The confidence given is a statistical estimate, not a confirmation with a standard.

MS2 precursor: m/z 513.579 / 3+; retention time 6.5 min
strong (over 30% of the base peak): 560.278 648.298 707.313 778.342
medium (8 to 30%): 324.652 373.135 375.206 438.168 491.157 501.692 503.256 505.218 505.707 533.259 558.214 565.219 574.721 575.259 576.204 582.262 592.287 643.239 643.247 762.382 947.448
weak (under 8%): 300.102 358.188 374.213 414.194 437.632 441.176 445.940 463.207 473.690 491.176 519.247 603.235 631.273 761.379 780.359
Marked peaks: 374.213 (y3 +AQR), 592.287 (y4 +W[Dioxidation]), 707.313 (y5 +D), 778.342 (y6 +A), 648.298 (b6), 324.652 (b6++), 761.379 (b7 +I), 947.448 (b9 +AD), 575.259 (y4-NH3), 631.273 (b6-NH3), 373.135 (internal-DAAD)
Peptide: FKDAADIADW[Dioxidation]AQR
Chance of being right: 0.40
Precursor neutral mass: 1537.715 Da

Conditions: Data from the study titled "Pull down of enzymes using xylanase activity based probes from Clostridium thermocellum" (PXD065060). The biological material was derived from Acetivibrio thermocellus DSM 2360. Recorded for this sample: strain: DSM 2360; material: secretome; medium: MTC medium with cellobiose. Protease for the digest: trypsin. Analysis was carried out on timsTOF HT.